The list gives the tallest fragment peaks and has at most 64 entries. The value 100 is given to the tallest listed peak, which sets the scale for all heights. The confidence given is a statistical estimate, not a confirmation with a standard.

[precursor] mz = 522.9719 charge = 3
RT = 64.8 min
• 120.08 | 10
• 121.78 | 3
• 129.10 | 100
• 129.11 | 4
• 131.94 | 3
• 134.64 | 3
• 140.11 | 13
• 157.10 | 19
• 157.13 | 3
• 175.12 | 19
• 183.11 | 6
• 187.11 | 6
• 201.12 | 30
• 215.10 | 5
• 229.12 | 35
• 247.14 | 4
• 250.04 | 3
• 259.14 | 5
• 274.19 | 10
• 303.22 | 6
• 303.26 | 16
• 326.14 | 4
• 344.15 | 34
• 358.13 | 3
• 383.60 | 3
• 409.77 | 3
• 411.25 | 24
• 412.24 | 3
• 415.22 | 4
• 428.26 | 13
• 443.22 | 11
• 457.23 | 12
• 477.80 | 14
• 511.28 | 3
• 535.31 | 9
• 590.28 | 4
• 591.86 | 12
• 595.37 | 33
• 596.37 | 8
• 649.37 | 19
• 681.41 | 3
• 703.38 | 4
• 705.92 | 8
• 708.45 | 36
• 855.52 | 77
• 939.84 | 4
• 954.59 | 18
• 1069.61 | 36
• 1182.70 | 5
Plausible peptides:
1. GVIDLDVFLK[+56.0262]HVR | 0.90
Mass error: +0.6 ppm
Share of listed intensity explained: 85%
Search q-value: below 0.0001
Protein match: Tumor susceptibility gene 101 protein (TSG101, Q99816)
Position in protein: 352-364
Protein's organism: Homo sapiens
Precursor neutral mass: 1565.894 Da
Order taken from the database: G1-V2
Matched peaks:
• 120.08 | 10 Imm-F
• 121.78 | 3 unassigned
• 129.10 | 100 a2
• 129.11 | 4 Imm-R
• 131.94 | 3 unassigned
• 134.64 | 3 unassigned
• 140.11 | 13 unassigned
• 157.10 | 19 b2
• 157.13 | 3 unassigned
• 175.12 | 19 y1
• 183.11 | 6 unassigned
• 187.11 | 6 internal DV-CO
• 201.12 | 30 internal ID-CO
• 215.10 | 5 internal DV
• 229.12 | 35 internal ID
• 247.14 | 4 internal VF
• 250.04 | 3 unassigned
• 259.14 | 5 unassigned
• 274.19 | 10 y2
• 303.22 | 6 unassigned
• 303.26 | 16 unassigned
• 326.14 | 4 unassigned
• 344.15 | 34 internal DLD
• 358.13 | 3 unassigned
• 383.60 | 3 unassigned
• 409.77 | 3 unassigned
• 411.25 | 24 y3
• 412.24 | 3 unassigned
• 415.22 | 4 unassigned
• 428.26 | 13 y6 2+
• 443.22 | 11 internal DLDV
• 457.23 | 12 internal IDLD
• 477.80 | 14 y7 2+
• 511.28 | 3 unassigned
• 535.31 | 9 y8 2+
• 590.28 | 4 unassigned
• 591.86 | 12 y9 2+
• 595.37 | 33 y4
• 596.37 | 8 unassigned
• 649.37 | 19 y10 2+
• 681.41 | 3 unassigned
• 703.38 | 4 unassigned
• 705.92 | 8 y11 2+
• 708.45 | 36 y5
• 855.52 | 77 y6
• 939.84 | 4 unassigned
• 954.59 | 18 y7
• 1069.61 | 36 y8
• 1182.70 | 5 y9

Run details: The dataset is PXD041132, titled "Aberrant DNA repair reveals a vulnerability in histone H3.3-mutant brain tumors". Sample from Homo sapiens. Sample details: strain: U2OS; material: cells (histone gel bands from total extract). The digesting enzyme was trypsin. Acquisition: HCD on Q Exactive HF.